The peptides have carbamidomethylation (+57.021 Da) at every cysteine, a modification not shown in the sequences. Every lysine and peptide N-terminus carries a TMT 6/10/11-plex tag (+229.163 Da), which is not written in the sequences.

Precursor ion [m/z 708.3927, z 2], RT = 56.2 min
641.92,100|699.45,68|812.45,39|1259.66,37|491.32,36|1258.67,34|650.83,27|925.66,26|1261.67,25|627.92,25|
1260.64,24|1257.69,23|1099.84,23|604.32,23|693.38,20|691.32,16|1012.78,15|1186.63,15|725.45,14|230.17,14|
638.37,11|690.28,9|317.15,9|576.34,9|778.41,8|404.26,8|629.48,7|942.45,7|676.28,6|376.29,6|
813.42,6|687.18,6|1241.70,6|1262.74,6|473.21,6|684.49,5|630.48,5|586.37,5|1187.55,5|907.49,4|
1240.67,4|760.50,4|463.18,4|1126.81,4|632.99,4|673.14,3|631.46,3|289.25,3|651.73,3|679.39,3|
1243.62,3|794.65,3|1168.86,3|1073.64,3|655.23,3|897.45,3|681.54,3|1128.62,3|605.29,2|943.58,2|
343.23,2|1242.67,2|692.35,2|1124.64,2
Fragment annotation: 289.25 = a(1), 317.15 = b(1), 376.29 = a(2), 404.26 = b(2), 491.32 = y(2) or b(3), 576.34 = a(4), 586.37 = b(4)-H2O, 604.32 = b(4), 605.29 = b(4)+i, 638.37 = y(3), 641.92 = b(8)²⁺, 691.32 = b(5), 692.35 = b(5)+i, 699.45 = prec-H2O²⁺, 725.45 = y(4), 760.50 = b(6)-H2O, 778.41 = b(6), 812.45 = y(5), 813.42 = y(5)+i, 925.66 = y(6)
Rank 1: SSSISSFKD
Match probability: 0.99
Modifications: only the fixed ones | Calculated mass: 1414.7710 Da | Error: -0.1 ppm | Intensity explained: 49% | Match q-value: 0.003 | Source protein: Plastin-2 (LCP1, P13796) | Residues: 535-543 | Organism: Homo sapiens | Residues whose order the peaks leave open: F7-K8

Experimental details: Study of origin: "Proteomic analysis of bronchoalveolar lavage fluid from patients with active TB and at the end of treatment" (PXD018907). The sample was sourced from Homo sapiens. BALF supernatant filtered, concentrated, albumin/IgG depleted, acetone precipitated, FASP trypsin digestion, TMT 10-plex labelling, pooled, C18 StageTip high-pH fractionation (10 fractions); nanoLC C18, Orbitrap Fusion Lumos, positive DDA SPS-MS3. Recorded for this sample: material: bronchoalveolar lavage fluid supernatant; mixed groups: active TB pretreatment and end of treatment in one TMT set; extract: albumin and IgG depleted, C18 StageTip fractionated peptides; fraction: fraction 5. The proteins had been digested by trypsin. MS instrument: Orbitrap Fusion Lumos | fragmentation: CID. Fragment masses are of low resolution, good to about 0.5 m/z.